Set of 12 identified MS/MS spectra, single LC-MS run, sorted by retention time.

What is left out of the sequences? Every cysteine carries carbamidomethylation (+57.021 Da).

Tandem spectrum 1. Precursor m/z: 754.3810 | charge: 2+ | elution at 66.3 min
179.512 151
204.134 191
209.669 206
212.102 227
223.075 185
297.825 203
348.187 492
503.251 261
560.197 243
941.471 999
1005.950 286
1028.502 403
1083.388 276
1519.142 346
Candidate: QTLHSPSYFVSGGK
Probability correct: 90%
Other candidates: none close
Theoretical neutral mass: 1506.7467 Da
Annotated peaks:
- 204.13: y2
- 212.10: b2-H2O
- 348.19: y4
- 941.47: y9
- 1028.50: y10

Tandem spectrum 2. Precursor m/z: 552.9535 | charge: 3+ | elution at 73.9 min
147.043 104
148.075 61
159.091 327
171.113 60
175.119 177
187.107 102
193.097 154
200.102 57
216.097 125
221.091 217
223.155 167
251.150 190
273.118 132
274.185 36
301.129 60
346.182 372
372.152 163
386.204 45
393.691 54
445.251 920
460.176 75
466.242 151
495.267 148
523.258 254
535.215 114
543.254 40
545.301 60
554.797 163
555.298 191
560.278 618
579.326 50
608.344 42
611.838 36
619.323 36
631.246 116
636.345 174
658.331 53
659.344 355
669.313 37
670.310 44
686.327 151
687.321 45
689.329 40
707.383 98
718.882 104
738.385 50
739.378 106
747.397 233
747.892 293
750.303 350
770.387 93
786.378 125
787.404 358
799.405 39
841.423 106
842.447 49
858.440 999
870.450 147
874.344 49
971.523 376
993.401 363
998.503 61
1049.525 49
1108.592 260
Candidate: YGSQIHIAQVDVGNR
Probability correct: 99%
Other candidates: none close
Theoretical neutral mass: 1655.8380 Da
Annotated peaks:
- 175.12: y1
- 193.10: a2
- 200.10: int. AQ
- 216.10: int. SQ
- 221.09: b2
- 223.16: int. IH-CO
- 251.15: int. IH
- 273.12: int. GSQ
- 346.18: y3
- 386.20: int. GSQI
- 445.25: y4
- 466.24: int. SQIH
- 543.25: y5-NH3
- 554.80: y10^2+
- 555.30: y10^2+ 13C
- 560.28: y5
- 658.33: a6
- 659.34: y6
- 686.33: b6
- 718.88: y13^2+
- 738.39: y14-H2O^2+
- 747.40: y14^2+
- 747.89: y14^2+ 13C
- 787.40: y7
- 799.41: b7
- 841.42: y8-NH3
- 842.45: a8
- 858.44: y8
- 870.45: b8
- 971.52: y9
- 998.50: b9
- 1108.59: y10

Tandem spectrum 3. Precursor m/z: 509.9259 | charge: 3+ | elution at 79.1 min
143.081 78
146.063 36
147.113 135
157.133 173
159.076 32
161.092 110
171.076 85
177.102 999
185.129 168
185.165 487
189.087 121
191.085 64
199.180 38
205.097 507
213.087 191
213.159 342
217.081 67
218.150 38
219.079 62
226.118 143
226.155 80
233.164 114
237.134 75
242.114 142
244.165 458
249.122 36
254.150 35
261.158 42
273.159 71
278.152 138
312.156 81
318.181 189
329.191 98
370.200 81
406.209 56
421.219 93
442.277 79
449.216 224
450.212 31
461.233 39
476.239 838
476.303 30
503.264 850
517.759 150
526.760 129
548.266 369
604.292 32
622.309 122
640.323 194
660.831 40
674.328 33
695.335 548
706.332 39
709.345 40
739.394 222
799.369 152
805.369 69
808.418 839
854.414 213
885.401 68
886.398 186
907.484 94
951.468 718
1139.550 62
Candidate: GFLASTPDVHPQMK
Probability correct: 99%
Other candidates: none close
Theoretical neutral mass: 1526.7551 Da
Annotated peaks:
- 147.11: y1
- 157.13: int. LA-CO
- 159.08: int. AS
- 161.09: int. ST-CO
- 171.08: int. ST-H2O
- 177.10: a2
- 185.13: int. LA
- 189.09: int. ST
- 205.10: b2
- 213.09: int. PD
- 226.12: int. PQ
- 233.16: int. FL-CO
- 237.13: int. VH
- 261.16: int. FL
- 278.15: y2
- 312.16: y5-NH3^2+
- 318.18: b3
- 370.20: y6^2+
- 406.21: y3
- 449.22: int. PDVH
- 476.24: y8^2+
- 503.26: y4
- 517.76: y9-H2O^2+
- 526.76: y9^2+
- 640.32: y5
- 674.33: int. PDVHPQ
- 739.39: y6
- 854.41: y7
- 951.47: y8
- 1139.55: y10
Probably co-isolated: IVIFSGGEAK (2+, m/z 510.79): b2 213.16, y2 218.15, y5 461.23, y6 548.27, y7 695.34, y8 808.42, y9 907.48

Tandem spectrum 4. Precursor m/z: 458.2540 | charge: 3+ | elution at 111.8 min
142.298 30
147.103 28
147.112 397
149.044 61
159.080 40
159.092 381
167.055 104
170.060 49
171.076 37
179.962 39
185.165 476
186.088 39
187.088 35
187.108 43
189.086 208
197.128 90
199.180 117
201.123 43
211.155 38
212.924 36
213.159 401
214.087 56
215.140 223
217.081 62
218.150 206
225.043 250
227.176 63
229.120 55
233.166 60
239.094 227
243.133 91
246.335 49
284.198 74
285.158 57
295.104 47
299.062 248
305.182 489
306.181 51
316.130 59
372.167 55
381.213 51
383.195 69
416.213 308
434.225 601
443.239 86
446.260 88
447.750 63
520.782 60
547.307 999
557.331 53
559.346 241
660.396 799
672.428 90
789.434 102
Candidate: IVANWEIIESAK
Probability correct: 99%
Other candidates: none close
Theoretical neutral mass: 1371.7398 Da
Annotated peaks:
- 147.11: y1
- 159.09: immonium W
- 185.17: a2
- 186.09: int. AN
- 189.09: int. ES-CO
- 199.18: int. II-CO
- 201.12: y2-NH3
- 213.16: b2
- 215.14: int. EI-CO
- 217.08: int. ES
- 218.15: y2
- 227.18: int. II
- 243.13: int. EI
- 284.20: b3
- 305.18: y3
- 316.13: int. WE
- 372.17: int. ANW
- 381.21: b4-NH3
- 416.21: y4-H2O
- 434.23: y4
- 547.31: y5
- 660.40: y6
- 789.43: y7

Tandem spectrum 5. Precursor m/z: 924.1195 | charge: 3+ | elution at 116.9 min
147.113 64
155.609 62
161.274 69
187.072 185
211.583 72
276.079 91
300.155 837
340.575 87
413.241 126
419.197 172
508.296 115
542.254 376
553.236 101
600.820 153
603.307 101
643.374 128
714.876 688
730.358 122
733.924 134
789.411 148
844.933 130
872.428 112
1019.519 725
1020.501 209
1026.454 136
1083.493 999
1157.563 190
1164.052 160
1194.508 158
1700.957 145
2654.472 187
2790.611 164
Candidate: GELLLTHLHEGIDMQPDFM(ox)SETLK
Probability correct: 90%
Other candidates: none close
Theoretical neutral mass: 2769.3354 Da
Annotated peaks:
- 147.11: y1
- 187.07: b2
- 300.16: b3
- 413.24: b4
- 542.25: y9^2+
- 600.82: b11^2+
- 714.88: b13^2+
- 1083.49: y9

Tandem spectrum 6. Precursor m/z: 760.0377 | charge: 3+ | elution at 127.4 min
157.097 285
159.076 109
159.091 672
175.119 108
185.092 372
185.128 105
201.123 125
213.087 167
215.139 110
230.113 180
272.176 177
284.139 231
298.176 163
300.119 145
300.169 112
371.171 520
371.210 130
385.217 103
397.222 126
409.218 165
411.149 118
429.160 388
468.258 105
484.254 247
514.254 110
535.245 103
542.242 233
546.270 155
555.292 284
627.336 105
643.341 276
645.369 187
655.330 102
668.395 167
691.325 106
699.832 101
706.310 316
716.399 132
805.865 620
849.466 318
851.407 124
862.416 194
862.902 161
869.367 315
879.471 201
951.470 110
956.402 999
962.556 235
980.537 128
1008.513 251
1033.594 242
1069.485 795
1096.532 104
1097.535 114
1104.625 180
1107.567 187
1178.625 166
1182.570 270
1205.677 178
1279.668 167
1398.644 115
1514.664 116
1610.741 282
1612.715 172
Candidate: SPWLALPDSEILSYCHSFR
Probability correct: 99%
Other candidates: none close
Theoretical neutral mass: 2277.0888 Da
Annotated peaks:
- 157.10: a2
- 159.09: immonium W
- 175.12: y1
- 185.09: b2
- 185.13: int. LA
- 201.12: int. LS
- 213.09: int. PD
- 272.18: int. WL-CO
- 284.14: int. PW
- 300.12: int. PDS
- 300.17: int. WL
- 371.17: b3
- 397.22: int. PWL
- 409.22: y3
- 429.16: int. PDSE
- 468.26: int. PWLA
- 484.25: b4
- 535.25: y8^2+
- 542.24: int. PDSEI
- 546.27: y4
- 555.29: b5
- 655.33: int. PDSEIL
- 699.83: y11^2+
- 706.31: y5
- 805.87: y13^2+
- 862.42: y14^2+
- 869.37: y6
- 956.40: y7
- 1069.49: y8
- 1096.53: b10
- 1097.54: b10 13C
- 1182.57: y9
- 1398.64: y11
- 1610.74: y13
Probably co-isolated: SATQLVDSAQTAVEYAFLTHK (3+, m/z 760.72): b2 159.08, y3 385.22, y5 645.37, y7 879.47, y8 1008.51, y10 1178.63, y11 1279.67

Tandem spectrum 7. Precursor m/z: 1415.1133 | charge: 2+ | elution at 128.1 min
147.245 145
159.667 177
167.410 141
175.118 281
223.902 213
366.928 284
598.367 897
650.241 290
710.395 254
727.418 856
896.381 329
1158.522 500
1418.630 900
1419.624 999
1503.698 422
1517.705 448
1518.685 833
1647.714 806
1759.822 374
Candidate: GDYENAYEQLEVMENDSDEPLNVR
Probability correct: 90%
Other candidates: none close
Theoretical neutral mass: 2828.2083 Da
Annotated peaks:
- 175.12: y1
- 598.37: y5
- 650.24: b6
- 710.40: y6-NH3
- 727.42: y6
- 1158.52: y10
- 1418.63: y12
- 1419.62: y12 13C
- 1517.71: y13
- 1759.82: y15

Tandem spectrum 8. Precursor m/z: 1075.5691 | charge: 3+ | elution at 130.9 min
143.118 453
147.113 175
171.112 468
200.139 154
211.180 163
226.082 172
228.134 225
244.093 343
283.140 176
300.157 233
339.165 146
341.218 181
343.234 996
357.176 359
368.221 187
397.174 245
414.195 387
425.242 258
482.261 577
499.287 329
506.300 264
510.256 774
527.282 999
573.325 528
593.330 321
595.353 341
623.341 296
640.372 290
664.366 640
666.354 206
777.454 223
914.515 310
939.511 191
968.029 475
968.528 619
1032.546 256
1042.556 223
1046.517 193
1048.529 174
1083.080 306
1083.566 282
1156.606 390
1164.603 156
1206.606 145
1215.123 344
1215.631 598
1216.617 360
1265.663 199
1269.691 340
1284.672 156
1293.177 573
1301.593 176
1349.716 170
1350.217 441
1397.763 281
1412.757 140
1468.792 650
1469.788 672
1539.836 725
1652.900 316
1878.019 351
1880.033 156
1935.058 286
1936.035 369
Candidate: GIENLIGVTYTEGPQLAAQLNQHIASYPVK
Probability correct: 99%
Other candidates: none close
Theoretical neutral mass: 3223.6877 Da
Annotated peaks:
- 143.12: a2
- 147.11: y1
- 171.11: b2
- 200.14: int. NL-CO
- 226.08: int. EN-H2O
- 228.13: int. NL
- 244.09: int. EN
- 283.14: int. GPQ
- 300.16: b3
- 339.17: int. IEN-H2O
- 341.22: int. NLI
- 343.23: y3
- 357.18: int. IEN
- 397.17: b4-NH3
- 414.20: b4
- 499.29: a5
- 506.30: y4
- 510.26: b5-NH3
- 527.28: b5
- 593.33: y5
- 623.34: b6-NH3
- 640.37: b6
- 664.37: y6
- 777.45: y7
- 914.52: y8
- 939.51: y17^2+
- 968.03: y18^2+
- 968.53: y18^2+ 13C
- 1032.55: y19^2+
- 1042.56: y9
- 1083.08: y20^2+
- 1156.61: y10
- 1164.60: y21^2+
- 1206.61: y22-NH3^2+
- 1215.12: y22^2+
- 1215.63: b23-H2O^2+
- 1269.69: y11
- 1284.67: y24-NH3^2+
- 1293.18: y24^2+
- 1349.72: y25^2+
- 1350.22: y25^2+ 13C
- 1397.76: y12
- 1468.79: y13
- 1469.79: y13 13C
- 1539.84: y14
- 1652.90: y15
- 1878.02: y17
- 1935.06: y18

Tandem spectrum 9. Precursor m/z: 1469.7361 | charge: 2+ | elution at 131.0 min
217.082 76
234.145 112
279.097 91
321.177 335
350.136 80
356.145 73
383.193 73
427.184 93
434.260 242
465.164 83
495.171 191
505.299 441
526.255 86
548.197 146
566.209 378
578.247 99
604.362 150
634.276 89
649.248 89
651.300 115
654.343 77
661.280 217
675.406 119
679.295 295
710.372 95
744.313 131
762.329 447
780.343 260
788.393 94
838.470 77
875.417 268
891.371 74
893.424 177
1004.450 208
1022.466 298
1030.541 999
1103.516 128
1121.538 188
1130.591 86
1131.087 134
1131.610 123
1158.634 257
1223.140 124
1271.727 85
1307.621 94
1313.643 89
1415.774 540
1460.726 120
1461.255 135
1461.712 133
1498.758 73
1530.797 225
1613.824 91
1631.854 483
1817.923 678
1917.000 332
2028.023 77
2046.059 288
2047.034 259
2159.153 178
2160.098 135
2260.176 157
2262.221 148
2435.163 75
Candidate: TDYDALTLEVWTDGSLKPEEAVALSSK
Probability correct: 99%
Other candidates: none close
Theoretical neutral mass: 2937.4495 Da
Annotated peaks:
- 217.08: b2
- 234.15: y2
- 279.10: int. DY
- 321.18: y3
- 350.14: int. YDA
- 356.15: int. PEE
- 427.18: int. PEEA
- 434.26: y4
- 465.16: int. DYDA
- 495.17: b4
- 505.30: y5
- 526.26: int. PEEAV
- 548.20: b5-H2O
- 566.21: b5
- 604.36: y6
- 651.30: a6
- 661.28: b6-H2O
- 675.41: y7
- 679.30: b6
- 762.33: b7-H2O
- 780.34: b7
- 875.42: b8-H2O
- 893.42: b8
- 1004.45: b9-H2O
- 1022.47: b9
- 1030.54: y10
- 1103.52: b10-H2O
- 1121.54: b10
- 1130.59: y21^2+
- 1131.09: y21^2+ 13C
- 1158.63: y11
- 1271.73: y12
- 1307.62: b11
- 1415.77: y14
- 1460.73: precursor-H2O^2+
- 1530.80: y15
- 1613.82: y16-H2O
- 1631.85: y16
- 1817.92: y17
- 1917.00: y18
- 2028.02: y19-H2O
- 2046.06: y19
- 2260.18: y21

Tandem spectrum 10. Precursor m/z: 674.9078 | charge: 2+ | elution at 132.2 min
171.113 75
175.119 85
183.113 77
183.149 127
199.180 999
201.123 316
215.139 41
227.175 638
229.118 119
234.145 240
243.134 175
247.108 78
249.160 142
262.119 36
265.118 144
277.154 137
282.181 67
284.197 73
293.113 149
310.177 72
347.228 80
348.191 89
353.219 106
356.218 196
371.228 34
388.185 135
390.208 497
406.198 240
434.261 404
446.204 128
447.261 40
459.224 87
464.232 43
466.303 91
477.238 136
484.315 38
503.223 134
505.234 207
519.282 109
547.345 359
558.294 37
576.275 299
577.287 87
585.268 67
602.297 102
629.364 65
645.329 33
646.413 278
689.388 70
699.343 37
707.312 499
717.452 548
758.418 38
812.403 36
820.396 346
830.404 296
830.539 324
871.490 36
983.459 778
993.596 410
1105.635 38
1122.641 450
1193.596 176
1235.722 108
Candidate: ILEYLAVLSISK
Probability correct: 99%
Other candidates: none close
Theoretical neutral mass: 1347.8014 Da
Annotated peaks:
- 171.11: int. AV
- 183.11: int. LS-H2O
- 199.18: a2
- 201.12: int. LS
- 215.14: int. LE-CO
- 227.18: b2
- 234.15: y2
- 243.13: int. LE
- 249.16: int. YL-CO
- 265.12: int. EY-CO
- 277.15: int. YL
- 284.20: int. LAV
- 293.11: int. EY
- 347.23: y3
- 348.19: int. YLA
- 356.22: b3
- 371.23: int. AVLS
- 388.19: int. LEY-H2O
- 406.20: int. LEY
- 434.26: y4
- 447.26: int. YLAV
- 477.24: int. EYLA
- 519.28: b4
- 547.35: y5
- 646.41: y6
- 717.45: y7
- 830.54: y8
- 993.60: y9
- 1122.64: y10
- 1235.72: y11

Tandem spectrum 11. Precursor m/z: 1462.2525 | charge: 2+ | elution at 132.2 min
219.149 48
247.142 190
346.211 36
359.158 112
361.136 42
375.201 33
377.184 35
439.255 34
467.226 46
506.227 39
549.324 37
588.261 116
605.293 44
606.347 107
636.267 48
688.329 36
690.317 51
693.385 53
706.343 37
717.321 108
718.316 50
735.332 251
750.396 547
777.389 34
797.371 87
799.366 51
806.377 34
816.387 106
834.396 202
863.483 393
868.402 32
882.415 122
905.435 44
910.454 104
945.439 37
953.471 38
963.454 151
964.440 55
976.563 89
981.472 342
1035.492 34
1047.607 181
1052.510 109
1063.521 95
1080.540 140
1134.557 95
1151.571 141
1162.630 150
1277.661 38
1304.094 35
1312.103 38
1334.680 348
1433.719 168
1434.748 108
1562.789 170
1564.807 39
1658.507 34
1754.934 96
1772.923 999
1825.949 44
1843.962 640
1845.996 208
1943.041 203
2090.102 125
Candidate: VFVGSDTQFVAPIEVGDDAIIGSGSTITK
Probability correct: 99%
Other candidates: none close
Theoretical neutral mass: 2922.4862 Da
Annotated peaks:
- 219.15: a2
- 247.14: b2
- 346.21: b3
- 359.16: int. VGSD
- 361.14: int. GSDT
- 375.20: int. QFV
- 377.18: int. TQF
- 439.26: int. PIEV
- 549.32: y5
- 605.29: b6
- 606.35: y6
- 688.33: b7-H2O
- 693.39: y7
- 706.34: b7
- 750.40: y8
- 816.39: b8-H2O
- 834.40: b8
- 863.48: y9
- 953.47: a9
- 963.45: b9-H2O
- 964.44: b9-NH3
- 976.56: y10
- 981.47: b9
- 1047.61: y11
- 1063.52: b10-NH3
- 1080.54: b10
- 1134.56: b11-NH3
- 1151.57: b11
- 1162.63: y12
- 1277.66: y13
- 1334.68: y14
- 1562.79: y16
- 1754.93: y18-H2O
- 1772.92: y18
- 1825.95: y19-H2O
- 1843.96: y19
- 1943.04: y20
- 2090.10: y21

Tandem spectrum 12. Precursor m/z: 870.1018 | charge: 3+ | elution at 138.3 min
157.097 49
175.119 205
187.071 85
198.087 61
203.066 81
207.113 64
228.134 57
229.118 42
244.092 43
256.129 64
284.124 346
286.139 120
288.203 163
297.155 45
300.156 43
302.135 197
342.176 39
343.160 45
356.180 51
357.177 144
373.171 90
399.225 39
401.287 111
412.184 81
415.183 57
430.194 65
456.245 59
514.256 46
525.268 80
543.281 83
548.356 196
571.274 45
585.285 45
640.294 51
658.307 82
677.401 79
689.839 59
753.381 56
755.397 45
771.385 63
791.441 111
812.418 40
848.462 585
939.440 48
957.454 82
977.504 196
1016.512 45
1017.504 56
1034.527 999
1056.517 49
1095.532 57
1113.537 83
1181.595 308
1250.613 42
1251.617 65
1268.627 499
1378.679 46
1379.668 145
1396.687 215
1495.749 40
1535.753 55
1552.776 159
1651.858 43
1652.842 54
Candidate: DSVAGLDLGEVGVQSFGEGNEFIIR
Probability correct: 99%
Other candidates: none close
Theoretical neutral mass: 2607.2817 Da
Annotated peaks:
- 157.10: int. VG
- 175.12: y1
- 187.07: int. GE
- 203.07: b2
- 228.13: int. VQ
- 229.12: int. LD
- 244.09: int. NE
- 284.12: b3-H2O
- 286.14: int. GLD
- 288.20: y2
- 300.16: int. LGE
- 302.14: b3
- 343.16: int. GEVG
- 357.18: int. AGLD
- 373.17: b4
- 399.23: int. GLDL
- 401.29: y3
- 412.18: b5-H2O
- 415.18: int. DLGE
- 430.19: b5
- 525.27: b6-H2O
- 543.28: b6
- 548.36: y4
- 640.29: b7-H2O
- 658.31: b7
- 677.40: y5
- 689.84: y12-H2O^2+
- 753.38: b8-H2O
- 771.39: b8
- 791.44: y6
- 848.46: y7
- 939.44: b10-H2O
- 957.45: b10
- 977.50: y8
- 1016.51: y9-H2O
- 1017.50: y9-NH3
- 1034.53: y9
- 1056.52: b11
- 1095.53: b12-H2O
- 1113.54: b12
- 1181.60: y10
- 1250.61: y11-H2O
- 1268.63: y11
- 1378.68: y12-H2O
- 1379.67: y12-NH3
- 1396.69: y12
- 1495.75: y13
- 1535.75: y14-NH3
- 1552.78: y14
- 1651.86: y15

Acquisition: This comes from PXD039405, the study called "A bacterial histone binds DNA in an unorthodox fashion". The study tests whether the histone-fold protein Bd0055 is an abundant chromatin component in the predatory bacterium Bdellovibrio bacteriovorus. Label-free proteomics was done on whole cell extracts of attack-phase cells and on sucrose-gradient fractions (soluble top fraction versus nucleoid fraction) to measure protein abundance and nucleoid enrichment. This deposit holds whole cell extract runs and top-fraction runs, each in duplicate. Sample conditions: organism: Bdellovibrio bacteriovorus; material: cells; extract: whole cell extract; method: Q Exactive, HCD, 120 min gradient. Digestion enzyme: trypsin. Fragmentation technique: HCD.